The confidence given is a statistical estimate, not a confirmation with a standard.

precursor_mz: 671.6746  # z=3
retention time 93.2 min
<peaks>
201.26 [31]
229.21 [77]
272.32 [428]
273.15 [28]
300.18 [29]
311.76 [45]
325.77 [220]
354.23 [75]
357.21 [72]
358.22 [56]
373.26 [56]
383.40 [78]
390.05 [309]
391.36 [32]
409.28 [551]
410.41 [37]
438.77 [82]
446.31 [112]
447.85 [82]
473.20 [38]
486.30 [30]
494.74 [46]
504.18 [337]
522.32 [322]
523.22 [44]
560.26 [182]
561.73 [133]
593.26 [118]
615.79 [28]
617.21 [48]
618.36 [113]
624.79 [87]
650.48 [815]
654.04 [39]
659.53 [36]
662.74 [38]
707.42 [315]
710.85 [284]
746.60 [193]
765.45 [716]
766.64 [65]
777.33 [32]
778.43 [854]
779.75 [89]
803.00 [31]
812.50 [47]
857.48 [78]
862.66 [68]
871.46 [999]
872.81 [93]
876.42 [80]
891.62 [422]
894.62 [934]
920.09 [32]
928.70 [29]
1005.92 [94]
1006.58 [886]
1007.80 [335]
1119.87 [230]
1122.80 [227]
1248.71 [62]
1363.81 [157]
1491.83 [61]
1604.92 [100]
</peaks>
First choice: (tmt)-C(cam)PYGALDIEDGAIHPR
Assignment confidence: near certain
Mods: a TMT 6/10/11-plex tag on the N-terminus and carbamidomethylation on C1
Chemical formula: C85[13C]4H138N23[15N]O27S
Monoisotopic mass: 2011.9989 Da
Precursor error: +1.5 ppm
Share of listed intensity explained: 85%
Cleavages seen: 13 of 15
Stretches of unproven order: P2-G4
Ion assignments:
  272.32 y2
  325.77 y6 2+ or b3 2+
  383.40 y7 2+
  390.05 b5 2+ or b1
  391.36 y3-H2O
  409.28 y3
  410.41 y3 isotope
  438.77 y8-H2O 2+
  446.31 b6 2+
  447.85 y8 2+
  522.32 y4
  523.22 y4 isotope
  560.26 b8 2+
  561.73 y10 2+
  593.26 y5
  618.36 y11 2+
  624.79 b9 2+
  650.48 y6
  654.04 y12 2+
  707.42 b4
  710.85 b11 2+
  746.60 b12 2+
  765.45 y7
  766.64 y7 isotope
  778.43 b5
  803.00 b13 2+
  812.50 y15 2+
  862.66 b14-H2O 2+
  871.46 b14 2+
  891.62 b6
  894.62 y8
  920.09 b15 2+
  1006.58 b7
  1119.87 b8
  1122.80 y10
  1248.71 b9
  1363.81 y13 or b10
  1491.83 b12
  1604.92 b13

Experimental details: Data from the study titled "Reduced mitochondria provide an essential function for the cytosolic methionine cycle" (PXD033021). Material from Paratrimastix pyriformis was analysed. Sample conditions: material: cells; tmt channels: differential centrifugation subcellular fractions (LOPIT). Protease for the digest: trypsin. Measured on Orbitrap Fusion (CID). Low-resolution MS/MS; allow 0.5 m/z on fragment masses.